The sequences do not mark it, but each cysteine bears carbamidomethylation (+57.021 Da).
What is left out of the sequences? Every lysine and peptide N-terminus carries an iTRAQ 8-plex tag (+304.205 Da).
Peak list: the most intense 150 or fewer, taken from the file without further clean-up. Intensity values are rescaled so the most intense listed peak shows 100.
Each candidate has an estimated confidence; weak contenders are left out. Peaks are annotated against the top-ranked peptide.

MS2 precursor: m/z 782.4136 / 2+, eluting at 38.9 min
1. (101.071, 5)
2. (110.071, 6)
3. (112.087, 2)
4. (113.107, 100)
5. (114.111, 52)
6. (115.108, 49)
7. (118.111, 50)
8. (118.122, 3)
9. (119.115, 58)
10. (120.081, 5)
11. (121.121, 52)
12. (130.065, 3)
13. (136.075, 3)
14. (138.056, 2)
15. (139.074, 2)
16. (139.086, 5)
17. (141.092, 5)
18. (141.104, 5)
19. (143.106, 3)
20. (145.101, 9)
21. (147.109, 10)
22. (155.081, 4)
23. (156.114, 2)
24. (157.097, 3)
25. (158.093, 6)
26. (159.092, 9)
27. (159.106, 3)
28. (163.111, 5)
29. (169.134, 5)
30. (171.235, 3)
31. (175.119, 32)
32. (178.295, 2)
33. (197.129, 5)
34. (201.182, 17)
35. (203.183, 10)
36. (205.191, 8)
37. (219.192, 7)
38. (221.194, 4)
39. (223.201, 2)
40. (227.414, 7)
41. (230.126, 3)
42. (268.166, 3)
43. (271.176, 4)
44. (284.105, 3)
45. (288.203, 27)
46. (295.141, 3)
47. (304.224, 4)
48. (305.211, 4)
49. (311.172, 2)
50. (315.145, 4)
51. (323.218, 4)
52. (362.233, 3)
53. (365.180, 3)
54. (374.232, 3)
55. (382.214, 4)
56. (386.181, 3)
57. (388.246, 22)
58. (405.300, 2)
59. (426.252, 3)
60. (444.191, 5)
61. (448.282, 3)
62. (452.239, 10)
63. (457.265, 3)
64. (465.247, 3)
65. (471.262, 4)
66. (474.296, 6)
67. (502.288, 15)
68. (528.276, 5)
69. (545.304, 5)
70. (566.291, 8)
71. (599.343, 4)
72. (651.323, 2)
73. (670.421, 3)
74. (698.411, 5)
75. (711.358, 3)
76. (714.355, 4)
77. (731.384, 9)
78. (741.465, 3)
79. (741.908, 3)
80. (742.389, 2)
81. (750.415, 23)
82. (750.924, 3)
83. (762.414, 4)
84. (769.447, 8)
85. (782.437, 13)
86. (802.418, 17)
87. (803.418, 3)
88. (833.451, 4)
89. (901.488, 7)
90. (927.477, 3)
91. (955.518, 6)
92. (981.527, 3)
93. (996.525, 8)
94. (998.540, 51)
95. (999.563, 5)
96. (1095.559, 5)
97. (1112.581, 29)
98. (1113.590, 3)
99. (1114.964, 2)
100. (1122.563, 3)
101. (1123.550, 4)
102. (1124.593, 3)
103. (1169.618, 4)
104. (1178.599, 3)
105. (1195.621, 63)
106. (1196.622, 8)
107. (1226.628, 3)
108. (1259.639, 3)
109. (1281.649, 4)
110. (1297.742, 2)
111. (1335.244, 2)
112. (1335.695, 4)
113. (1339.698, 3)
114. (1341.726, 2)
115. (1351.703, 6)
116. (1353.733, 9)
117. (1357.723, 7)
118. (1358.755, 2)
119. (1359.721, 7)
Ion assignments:
- 101.071: immonium Q
- 112.087: immonium R-NH3
- 113.107: reporter ion
- 114.111: reporter ion
- 115.108: reporter ion
- 118.111: reporter ion
- 118.122: reporter ion
- 119.115: reporter ion
- 121.121: reporter ion
- 158.093: y1-NH3+
- 159.092: immonium W
- 175.119: y1+
- 268.166: int(PVA)
- 271.176: y2-NH3+
- 288.203: y2+
- 305.211: intact tag
- 311.172: int(NPV)
- 386.181: int(AWQ)
- 528.276: y4-NH3+
- 545.304: y4+
- 566.291: b2+
- 599.343: b3-CH4SO+
- 698.411: b4-CH4SO+
- 714.355: y5-NH3+
- 731.384: y5+
- 750.415: prec-CH4SO++
- 762.414: b4+
- 769.447: b5-CH4SO+
- 802.418: y6+
- 803.418: y6+ M+1
- 833.451: b5+
- 901.488: y7+
- 998.540: y8+
- 1095.559: y9-NH3+
- 1112.581: y9+
- 1113.590: y9+ M+1
Sequence: M(+15.99)NPVAWQEIR - 99%
Modifications: oxidation on M1
Elemental formula: C62[13C]7H110N19[15N]O19S
Monoisotopic mass: 1562.8182 Da
Error: -3.5 ppm
Intensity explained: 59%
Bond coverage: 8 of 9
Residues whose order the peaks leave open: Q7-E8

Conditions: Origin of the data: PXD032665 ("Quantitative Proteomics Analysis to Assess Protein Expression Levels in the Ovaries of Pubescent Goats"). Sample: Capra hircus. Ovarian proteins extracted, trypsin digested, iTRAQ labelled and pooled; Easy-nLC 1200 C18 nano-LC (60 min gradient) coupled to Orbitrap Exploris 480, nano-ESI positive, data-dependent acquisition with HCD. Recorded for this sample: strain: Anhui white goat; material: ovary; itraq mix: prepubertal and pubertal ovaries. The digestion used trypsin.